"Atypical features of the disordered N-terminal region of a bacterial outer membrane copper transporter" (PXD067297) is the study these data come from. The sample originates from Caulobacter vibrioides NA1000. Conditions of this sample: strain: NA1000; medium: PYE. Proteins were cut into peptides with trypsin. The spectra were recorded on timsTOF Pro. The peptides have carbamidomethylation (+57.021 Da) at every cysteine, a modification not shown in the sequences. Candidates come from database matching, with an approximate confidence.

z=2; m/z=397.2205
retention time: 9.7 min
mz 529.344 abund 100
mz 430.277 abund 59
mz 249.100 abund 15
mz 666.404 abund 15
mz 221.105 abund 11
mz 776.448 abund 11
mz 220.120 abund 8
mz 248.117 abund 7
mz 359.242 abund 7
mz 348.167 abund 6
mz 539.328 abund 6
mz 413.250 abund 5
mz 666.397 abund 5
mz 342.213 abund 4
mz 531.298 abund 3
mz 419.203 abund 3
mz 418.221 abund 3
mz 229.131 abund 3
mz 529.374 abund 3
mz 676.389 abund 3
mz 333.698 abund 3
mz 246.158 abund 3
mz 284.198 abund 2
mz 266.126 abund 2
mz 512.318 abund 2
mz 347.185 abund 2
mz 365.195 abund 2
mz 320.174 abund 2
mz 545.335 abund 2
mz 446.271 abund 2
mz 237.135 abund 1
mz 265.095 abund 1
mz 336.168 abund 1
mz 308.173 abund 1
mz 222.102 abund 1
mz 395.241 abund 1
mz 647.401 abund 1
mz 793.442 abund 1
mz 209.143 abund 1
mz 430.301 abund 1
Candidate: unknown
Neutral mass: 792.426 Da